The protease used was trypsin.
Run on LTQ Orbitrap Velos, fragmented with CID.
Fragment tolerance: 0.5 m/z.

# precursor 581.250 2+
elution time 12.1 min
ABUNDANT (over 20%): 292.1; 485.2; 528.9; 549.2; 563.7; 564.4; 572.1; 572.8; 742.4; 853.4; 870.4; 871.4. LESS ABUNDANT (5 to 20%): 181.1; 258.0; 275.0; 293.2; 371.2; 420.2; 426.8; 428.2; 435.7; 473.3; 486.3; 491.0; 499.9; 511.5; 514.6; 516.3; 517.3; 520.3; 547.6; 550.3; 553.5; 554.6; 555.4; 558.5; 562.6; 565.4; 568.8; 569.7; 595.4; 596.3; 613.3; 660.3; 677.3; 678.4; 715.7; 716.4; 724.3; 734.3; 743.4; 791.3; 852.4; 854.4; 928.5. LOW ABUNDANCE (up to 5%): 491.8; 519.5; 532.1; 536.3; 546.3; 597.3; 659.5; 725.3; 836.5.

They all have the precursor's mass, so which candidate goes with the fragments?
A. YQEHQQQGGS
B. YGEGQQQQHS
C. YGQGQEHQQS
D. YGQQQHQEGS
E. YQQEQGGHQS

Option: E; peptide: YQQEQGGHQS.

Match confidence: near certain, 99%
Peak identities: 371.2 = y3, 428.2 = y4, 485.2 = y5, 613.3 = y6, 742.4 = y7, 870.4 = y8, 435.7 = y8²⁺, 499.9 = y9²⁺, 292.1 = b2, 420.2 = b3, 549.2 = b4, 677.3 = b5, 734.3 = b6, 791.3 = b7, 928.5 = b8, 528.9 = b9²⁺, 595.4 = y6-H2O, 596.3 = y6-NH3, 724.3 = y7-H2O, 852.4 = y8-H2O, 853.4 = y8-NH3, 426.8 = y8-H2O²⁺, 275.0 = b2-NH3, 532.1 = b4-NH3, 660.3 = b5-NH3, 572.1 = p-H2O²⁺, 486.3 = y5 iso1, 550.3 = b4 iso1, 597.3 = y6-NH3 iso1, 678.4 = b5 iso1, 743.4 = y7 iso1, 854.4 = y8-NH3 iso1, 871.4 = y8 iso1